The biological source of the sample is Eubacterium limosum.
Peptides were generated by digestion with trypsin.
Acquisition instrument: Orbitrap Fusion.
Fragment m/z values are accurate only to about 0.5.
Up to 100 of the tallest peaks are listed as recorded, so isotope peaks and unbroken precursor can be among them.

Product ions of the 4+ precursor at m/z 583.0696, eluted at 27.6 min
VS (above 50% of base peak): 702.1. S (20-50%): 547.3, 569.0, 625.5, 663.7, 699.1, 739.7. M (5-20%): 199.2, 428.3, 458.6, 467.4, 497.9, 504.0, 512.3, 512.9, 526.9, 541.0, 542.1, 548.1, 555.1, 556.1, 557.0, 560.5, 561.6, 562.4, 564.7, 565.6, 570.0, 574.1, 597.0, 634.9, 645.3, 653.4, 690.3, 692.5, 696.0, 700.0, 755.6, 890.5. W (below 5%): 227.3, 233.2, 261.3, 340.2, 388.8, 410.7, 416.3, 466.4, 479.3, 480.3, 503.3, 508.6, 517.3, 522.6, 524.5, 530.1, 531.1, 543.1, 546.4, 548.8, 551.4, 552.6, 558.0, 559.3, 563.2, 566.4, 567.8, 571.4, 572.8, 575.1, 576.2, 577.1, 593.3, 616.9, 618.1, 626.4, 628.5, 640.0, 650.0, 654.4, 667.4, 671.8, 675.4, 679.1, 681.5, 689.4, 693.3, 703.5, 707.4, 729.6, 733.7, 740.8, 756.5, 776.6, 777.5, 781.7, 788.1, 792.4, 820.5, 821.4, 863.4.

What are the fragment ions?
428.3 (y4); 863.4 (y8); 569.0 (y10 2+); 625.5 (y11 2+); 699.1 (y12 2+); 755.6 (y13 2+); 663.7 (y17 3+); 702.1 (y18 3+); 739.7 (y19 3+); 227.3 (b2); 479.3 (b4); 593.3 (b5); 692.5 (b6); 820.5 (b7); 467.4 (b8 2+); 634.9 (b16 3+); 693.3 (b6 iso1); 821.4 (b7 iso1)

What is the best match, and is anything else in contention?
IIDHNVKLFILC(cam)SPHNPVGR [near certain]